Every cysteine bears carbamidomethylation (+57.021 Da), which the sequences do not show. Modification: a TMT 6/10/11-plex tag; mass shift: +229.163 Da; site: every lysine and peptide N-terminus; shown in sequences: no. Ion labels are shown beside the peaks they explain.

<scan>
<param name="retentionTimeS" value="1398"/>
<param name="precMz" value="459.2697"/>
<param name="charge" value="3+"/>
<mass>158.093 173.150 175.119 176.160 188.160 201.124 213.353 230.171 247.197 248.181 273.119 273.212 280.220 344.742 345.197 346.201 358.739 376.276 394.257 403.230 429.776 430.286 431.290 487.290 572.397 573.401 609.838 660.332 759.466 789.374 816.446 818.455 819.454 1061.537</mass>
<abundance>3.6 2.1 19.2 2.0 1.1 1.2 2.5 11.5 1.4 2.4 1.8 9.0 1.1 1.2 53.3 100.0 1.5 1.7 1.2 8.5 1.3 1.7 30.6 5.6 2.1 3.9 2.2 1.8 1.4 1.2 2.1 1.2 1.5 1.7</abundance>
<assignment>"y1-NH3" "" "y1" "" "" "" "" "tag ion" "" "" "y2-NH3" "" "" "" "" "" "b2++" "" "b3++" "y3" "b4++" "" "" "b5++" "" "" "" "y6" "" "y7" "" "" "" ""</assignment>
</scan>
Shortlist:
1) KEAADLDR [near certain]
PTMs: only the fixed ones
Elemental formula: C53[13C]8H104N14[15N]2O19
Calculated mass: 1374.7873 Da
Protein match: Laminin subunit gamma-1 (Lamc1, P02468)
Protein's organism: Mus musculus
Order not fixed by the main ion series: L6-D7

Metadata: The analysed material came from Mus musculus. Recorded for this sample: run type: fraction series; material: hippocampus; time: 12 months of age; extract: RIPA-insoluble fraction (8 M urea, 2% SDS); tmt mix: wild type and N40K transgenic; fraction: 36. Protein digestion was performed with trypsin. MS/MS on Q Exactive HF, fragmentation by HCD.